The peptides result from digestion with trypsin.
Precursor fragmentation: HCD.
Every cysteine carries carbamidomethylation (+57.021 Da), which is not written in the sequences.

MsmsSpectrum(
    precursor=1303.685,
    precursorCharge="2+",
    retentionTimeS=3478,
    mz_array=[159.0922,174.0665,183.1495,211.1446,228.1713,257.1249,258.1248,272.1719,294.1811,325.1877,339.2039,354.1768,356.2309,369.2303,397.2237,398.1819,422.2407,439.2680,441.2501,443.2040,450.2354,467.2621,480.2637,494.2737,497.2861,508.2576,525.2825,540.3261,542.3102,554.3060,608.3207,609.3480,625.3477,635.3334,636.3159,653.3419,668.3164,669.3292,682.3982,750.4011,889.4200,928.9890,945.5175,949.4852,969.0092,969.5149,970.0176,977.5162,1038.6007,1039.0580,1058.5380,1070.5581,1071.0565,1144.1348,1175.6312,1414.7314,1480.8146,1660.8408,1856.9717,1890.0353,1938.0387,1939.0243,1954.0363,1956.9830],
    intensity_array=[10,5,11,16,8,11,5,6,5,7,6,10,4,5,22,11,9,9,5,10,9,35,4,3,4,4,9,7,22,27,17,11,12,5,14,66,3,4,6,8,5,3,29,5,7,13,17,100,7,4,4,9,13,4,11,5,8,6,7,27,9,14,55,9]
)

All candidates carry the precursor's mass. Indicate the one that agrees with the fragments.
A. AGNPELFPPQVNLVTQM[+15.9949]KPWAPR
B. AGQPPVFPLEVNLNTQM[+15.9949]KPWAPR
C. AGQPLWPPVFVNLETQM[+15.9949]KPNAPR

C, namely AGQPLWPPVFVNLETQM[+15.9949]KPNAPR.

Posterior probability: 99%
Matched peaks: imm(W) 159.0922, int(PL-CO) 183.1495, int(PL) 211.1446, b3 257.1249, y2 272.1719, int(PPV) 294.1811, int(QPL) 339.2039, b4 354.1768, int(PLW) 397.2237, a5 439.2680, int(PPVF) 441.2501, b5-NH3 450.2354, b5 467.2621, int(WPPV) 480.2637, int(PLWP) 494.2737, int(QPLW) 525.2825, y5 554.3060, a6 625.3477, b6-H2O 635.3334, b6-NH3 636.3159, b6 653.3419, y6 682.3982, b7 750.4011, y16++ 928.9890, y17-CH4SO++ 945.5175, y17-NH3++ 969.0092, y17-NH3++ iso1 969.5149, y17-NH3++ iso2 970.0176, y17++ 977.5162, y9 1058.5380, y18++ 1070.5581, y18++ iso1 1071.0565, y20++ 1175.6312, y14 1660.8408, y16 1856.9717, y17-CH4SO 1890.0353, y17 1954.0363